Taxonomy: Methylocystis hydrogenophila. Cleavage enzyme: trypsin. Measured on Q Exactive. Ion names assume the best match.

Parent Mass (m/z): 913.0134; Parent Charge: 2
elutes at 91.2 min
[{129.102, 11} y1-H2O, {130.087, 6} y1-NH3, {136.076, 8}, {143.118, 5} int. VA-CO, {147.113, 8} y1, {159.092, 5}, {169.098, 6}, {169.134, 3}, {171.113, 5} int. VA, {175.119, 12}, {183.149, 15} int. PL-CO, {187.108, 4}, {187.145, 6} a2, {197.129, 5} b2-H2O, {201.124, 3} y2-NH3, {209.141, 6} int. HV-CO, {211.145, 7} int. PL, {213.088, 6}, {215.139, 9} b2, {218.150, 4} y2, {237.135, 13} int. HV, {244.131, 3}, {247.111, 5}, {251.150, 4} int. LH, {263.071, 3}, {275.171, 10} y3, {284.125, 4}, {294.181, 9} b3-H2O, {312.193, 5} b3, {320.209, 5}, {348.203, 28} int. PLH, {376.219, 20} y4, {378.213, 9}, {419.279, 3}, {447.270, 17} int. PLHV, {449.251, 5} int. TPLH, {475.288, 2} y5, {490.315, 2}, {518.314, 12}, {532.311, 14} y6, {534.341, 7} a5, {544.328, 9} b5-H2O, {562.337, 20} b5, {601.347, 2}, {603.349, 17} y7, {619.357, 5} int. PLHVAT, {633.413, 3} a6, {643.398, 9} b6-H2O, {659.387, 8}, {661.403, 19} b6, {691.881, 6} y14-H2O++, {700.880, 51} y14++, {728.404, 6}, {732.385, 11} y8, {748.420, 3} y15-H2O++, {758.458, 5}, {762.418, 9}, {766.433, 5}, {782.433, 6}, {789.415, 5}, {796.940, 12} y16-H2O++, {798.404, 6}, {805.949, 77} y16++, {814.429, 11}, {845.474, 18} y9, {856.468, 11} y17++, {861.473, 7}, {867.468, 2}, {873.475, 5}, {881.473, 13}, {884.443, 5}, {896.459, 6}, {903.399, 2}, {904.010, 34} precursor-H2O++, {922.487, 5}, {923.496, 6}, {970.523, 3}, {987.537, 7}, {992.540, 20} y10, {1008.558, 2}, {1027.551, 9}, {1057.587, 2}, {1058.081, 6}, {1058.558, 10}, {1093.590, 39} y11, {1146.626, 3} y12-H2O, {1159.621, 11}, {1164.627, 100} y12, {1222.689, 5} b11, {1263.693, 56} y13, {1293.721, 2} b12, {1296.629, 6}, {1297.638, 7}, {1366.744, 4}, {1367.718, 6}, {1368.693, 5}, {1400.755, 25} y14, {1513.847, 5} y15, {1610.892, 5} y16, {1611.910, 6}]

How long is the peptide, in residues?
It contains 18 residues.

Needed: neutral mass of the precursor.
The value is 1824.012 Da, the product of (m/z − 1.00728) and 2.

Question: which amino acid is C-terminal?
That is lysine (K).

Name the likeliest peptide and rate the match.
LTPLHVATFIEAGVTGAK
Confidence: 0.99

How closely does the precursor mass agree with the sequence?
A theoretical m/z of 913.0145 puts the error at -1.3 ppm.

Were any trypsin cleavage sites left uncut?
Count: 0.

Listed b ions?
b2, b3, b5, b6, b11 and b12.